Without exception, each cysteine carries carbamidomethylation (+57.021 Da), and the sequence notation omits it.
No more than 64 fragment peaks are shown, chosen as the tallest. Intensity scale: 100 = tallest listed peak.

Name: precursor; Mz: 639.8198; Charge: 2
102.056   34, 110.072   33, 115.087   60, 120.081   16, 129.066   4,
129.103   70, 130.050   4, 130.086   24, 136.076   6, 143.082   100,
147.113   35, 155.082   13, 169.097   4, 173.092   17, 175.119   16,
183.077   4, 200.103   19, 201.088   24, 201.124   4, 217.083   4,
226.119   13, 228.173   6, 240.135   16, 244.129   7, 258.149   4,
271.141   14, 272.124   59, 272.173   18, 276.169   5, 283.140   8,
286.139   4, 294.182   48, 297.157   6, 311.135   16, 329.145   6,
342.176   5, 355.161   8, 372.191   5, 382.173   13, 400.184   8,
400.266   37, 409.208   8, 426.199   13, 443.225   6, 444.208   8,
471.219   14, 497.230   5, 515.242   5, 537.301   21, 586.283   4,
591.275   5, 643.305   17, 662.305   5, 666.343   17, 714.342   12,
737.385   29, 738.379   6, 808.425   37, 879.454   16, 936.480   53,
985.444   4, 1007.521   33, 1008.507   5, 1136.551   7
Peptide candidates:
* AAEAGAAAEKDFK, near certain
Mods: none; Theoretical neutral mass: 1277.6252 Da; Mass error: -0.1 ppm; Share of listed intensity explained: 73%; Backbone bonds with an ion: 11 of 12; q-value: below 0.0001; Protein's organism: Neurospora crassa; Stretches of unproven order: none
Annotation:
b2 143.082
y1-H2O 129.103
a2 115.087
b3 272.124
y9 936.480
y2 294.182
y7 808.425
y1 147.113
Imm-E 102.056
y10 1007.521
y6 737.385
y1-NH3 130.086
int(AE) 201.088
y4 537.301
int(AGA) 200.103
int(AE-CO) 173.092
y5 666.343
Imm-F 120.081
y8 879.454
int(AGAA) 271.141
b6 471.219
b5-H2O 382.173
b5 400.184
int(AEKD) 444.208
y3 409.208
y11 1136.551
a3 244.129
int(AEAG) 329.145
a6 443.225
a5 372.191
y2-H2O 276.169
int(AG) 129.066
b11 985.444
int(AE-H2O) 183.077

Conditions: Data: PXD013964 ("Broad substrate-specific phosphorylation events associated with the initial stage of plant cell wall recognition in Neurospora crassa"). The material is from Neurospora crassa. Experimental condition: strain: FGSC 2489; genotype: wild type; medium: Vogel's salts, pre-grown on 2% sucrose; treatment: D-galacturonic acid + L-rhamnose; dose: 1 mM each; time: 2 minute. Enzyme used for proteolysis: trypsin. The mass spectrometer was Q Exactive.